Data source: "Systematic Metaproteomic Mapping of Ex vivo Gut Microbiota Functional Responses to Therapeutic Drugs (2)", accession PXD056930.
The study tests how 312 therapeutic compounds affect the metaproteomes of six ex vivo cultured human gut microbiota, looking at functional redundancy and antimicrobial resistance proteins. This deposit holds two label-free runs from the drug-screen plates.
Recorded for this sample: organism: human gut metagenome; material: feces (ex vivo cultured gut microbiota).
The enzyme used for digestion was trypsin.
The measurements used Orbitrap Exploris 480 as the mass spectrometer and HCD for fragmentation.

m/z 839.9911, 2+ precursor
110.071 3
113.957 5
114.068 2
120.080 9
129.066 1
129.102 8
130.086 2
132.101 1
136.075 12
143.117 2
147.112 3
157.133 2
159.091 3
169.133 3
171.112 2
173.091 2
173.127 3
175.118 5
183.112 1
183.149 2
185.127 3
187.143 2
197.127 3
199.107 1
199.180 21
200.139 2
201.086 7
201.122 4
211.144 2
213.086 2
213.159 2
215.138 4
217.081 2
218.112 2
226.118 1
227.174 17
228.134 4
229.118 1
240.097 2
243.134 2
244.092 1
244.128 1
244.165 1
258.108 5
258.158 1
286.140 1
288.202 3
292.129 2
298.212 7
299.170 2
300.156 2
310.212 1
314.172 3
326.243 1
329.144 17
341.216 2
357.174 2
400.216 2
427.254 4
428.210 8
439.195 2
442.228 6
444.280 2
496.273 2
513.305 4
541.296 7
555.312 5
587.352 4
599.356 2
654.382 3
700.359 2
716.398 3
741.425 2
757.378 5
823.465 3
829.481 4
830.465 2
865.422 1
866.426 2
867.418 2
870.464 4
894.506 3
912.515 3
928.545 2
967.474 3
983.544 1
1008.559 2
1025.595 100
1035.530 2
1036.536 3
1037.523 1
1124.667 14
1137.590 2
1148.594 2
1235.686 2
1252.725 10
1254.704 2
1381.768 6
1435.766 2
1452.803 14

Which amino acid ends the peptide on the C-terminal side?
That is leucine or isoleucine (L/I).

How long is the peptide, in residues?
15 residues long.

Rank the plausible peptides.
1) IIAEQVPVIERVEAL	high

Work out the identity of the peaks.
| m/z | ion |
|---|---|
| 132.101 | y1 |
| 587.352 | y5 |
| 716.398 | y6 |
| 829.481 | y7 |
| 928.545 | y8 |
| 1025.595 | y9 |
| 513.305 | y9^2 |
| 1124.667 | y10 |
| 1252.725 | y11 |
| 1381.768 | y12 |
| 1452.803 | y13 |
| 227.174 | b2 |
| 298.212 | b3 |
| 427.254 | b4 |
| 555.312 | b5 |
| 654.382 | b6 |
| 185.127 | y2-H2O |
| 314.172 | y3-H2O |
| 1008.559 | y9-NH3 |
| 1235.686 | y11-NH3 |
| 1435.766 | y13-NH3 |
| 199.180 | a2 |
| 169.133 | int(VP-CO) |
| 173.091 | int(AE-CO) |
| 197.127 | int(VP) |
| 200.139 | int(QV-CO) |
| 201.086 | int(AE) |
| 201.122 | int(VE-CO) |
| 213.159 | int(VI) |
| 215.138 | int(IE-CO) |
| 228.134 | int(QV) |
| 229.118 | int(VE) |
| 240.097 | int(EQ-H2O) |
| 243.134 | int(IE) |
| 258.108 | int(EQ) |
| 300.156 | int(VEA) |
| 310.212 | int(PVI) |
| 329.144 | int(AEQ) |
| 357.174 | int(EQV) |
| 428.210 | int(AEQV) |
| 442.228 | int(IAEQ) |

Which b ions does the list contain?
b2, b3, b4, b5 and b6.

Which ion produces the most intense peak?
m/z 1025.595 is due to y9, that is, the last 9 residues (PVIERVEAL), charge 1+.

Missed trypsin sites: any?
Yes, 1: after R11.